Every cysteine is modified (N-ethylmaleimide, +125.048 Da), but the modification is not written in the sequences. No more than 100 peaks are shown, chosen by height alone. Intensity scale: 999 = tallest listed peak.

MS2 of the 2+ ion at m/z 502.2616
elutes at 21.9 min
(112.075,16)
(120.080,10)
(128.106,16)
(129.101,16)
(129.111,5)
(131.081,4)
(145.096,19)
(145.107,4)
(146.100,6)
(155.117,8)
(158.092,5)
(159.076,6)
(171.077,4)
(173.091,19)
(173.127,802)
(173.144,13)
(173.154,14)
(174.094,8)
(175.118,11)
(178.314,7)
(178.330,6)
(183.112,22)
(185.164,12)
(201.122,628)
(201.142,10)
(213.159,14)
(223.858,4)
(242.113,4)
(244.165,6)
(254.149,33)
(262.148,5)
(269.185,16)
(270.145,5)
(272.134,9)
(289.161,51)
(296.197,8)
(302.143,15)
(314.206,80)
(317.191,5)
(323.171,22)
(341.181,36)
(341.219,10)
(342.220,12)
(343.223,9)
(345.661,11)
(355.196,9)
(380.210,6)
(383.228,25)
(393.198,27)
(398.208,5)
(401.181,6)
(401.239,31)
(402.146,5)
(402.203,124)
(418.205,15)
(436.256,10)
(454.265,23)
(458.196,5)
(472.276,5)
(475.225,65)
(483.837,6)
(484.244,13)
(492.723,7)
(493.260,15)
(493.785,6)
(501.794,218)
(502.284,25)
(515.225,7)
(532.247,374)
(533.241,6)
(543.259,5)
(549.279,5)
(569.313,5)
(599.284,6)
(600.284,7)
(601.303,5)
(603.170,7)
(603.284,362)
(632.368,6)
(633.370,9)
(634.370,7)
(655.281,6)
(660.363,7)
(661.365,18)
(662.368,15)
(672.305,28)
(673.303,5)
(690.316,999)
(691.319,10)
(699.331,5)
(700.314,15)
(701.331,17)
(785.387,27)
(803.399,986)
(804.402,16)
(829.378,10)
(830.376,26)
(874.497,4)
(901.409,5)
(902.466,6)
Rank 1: TVISAGGEGGR
Posterior probability: 99%
Monoisotopic mass: 1002.5094 Da | Intensity explained: 85% | Cleavages seen: 9 of 10 | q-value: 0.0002 | Observed mass: 1002.509 Da
Ion assignments:
131.081 internal SA-CO
158.092 y1-NH3
159.076 internal SA
173.127 a2
175.118 y1
183.112 b2-H2O
185.164 internal VI-CO
201.122 b2
213.159 internal VI
272.134 y3-NH3
289.161 y3
296.197 b3-H2O
302.143 y7++
314.206 b3
345.661 y8++
383.228 b4-H2O
393.198 y9-H2O++
401.181 y4-NH3
401.239 b4
402.203 y9++
418.205 y4
454.265 b5-H2O
458.196 y5-NH3
472.276 b5
475.225 y5
493.260 parent-H2O++
515.225 y6-NH3
532.247 y6
603.284 y7
672.305 y8-H2O
673.303 y8-H2O 13C
690.316 y8
691.319 y8 13C
785.387 y9-H2O
803.399 y9
804.402 y9 13C
902.466 y10

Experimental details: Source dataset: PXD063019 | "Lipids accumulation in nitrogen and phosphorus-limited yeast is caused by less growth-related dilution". Species listed for the study: Yarrowia lipolytica and Rhodotorula toruloides. The study tests whether lipid accumulation in nitrogen- or phosphorus-limited oleaginous yeasts comes from higher lipid biosynthetic flux or from less dilution by growth, using 13C-glucose tracing and quantitative proteomics in Rhodotorula toruloides and Yarrowia lipolytica. These runs are label-free, absolute-quantification proteomics of R. toruloides lysate spiked with the UPS2 standard and fractionated by reverse-phase HPLC. Experimental condition: strain: IFO0880; material: cells; method: label-free data-dependent acquisition, Orbitrap Fusion Lumos. The digesting enzyme was trypsin. Method used for fragmentation: HCD.